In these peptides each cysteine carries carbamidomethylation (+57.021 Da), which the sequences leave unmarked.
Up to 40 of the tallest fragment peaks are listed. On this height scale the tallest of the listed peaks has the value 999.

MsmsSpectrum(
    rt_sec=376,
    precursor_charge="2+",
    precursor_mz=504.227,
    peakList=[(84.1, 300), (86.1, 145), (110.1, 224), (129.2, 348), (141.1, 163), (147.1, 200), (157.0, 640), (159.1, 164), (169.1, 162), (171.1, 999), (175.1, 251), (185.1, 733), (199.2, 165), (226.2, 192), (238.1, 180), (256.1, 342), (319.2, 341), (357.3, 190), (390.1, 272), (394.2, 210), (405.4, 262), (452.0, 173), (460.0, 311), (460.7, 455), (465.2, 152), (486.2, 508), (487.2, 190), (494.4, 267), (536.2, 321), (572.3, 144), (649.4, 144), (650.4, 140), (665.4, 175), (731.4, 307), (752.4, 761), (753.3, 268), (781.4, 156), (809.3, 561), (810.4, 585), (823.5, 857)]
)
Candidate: SPASEAACSK
Match confidence: 0.99
Next best: none in contention
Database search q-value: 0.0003
From protein: Reticulon-3 (RTN3, O95197)
Order not shown by the fragments: C8-S9
Identified fragments: y1 147.1, y3 394.2, y4 465.2, y5 536.2, y6 665.4, y7 752.4, y8 823.5, y9++ 460.7, b2 185.1, b3 256.1, y1-H2O 129.2, b3-H2O 238.1, a2 157.0, y7 isotope 753.3

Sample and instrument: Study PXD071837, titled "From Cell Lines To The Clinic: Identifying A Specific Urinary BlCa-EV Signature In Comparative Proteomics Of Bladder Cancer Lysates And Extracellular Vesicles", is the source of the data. Derived from Homo sapiens. Digestion enzyme: trypsin. Which instrument and fragmentation? Orbitrap Eclipse and HCD. Low-resolution MS/MS; allow 0.5 m/z on fragment masses.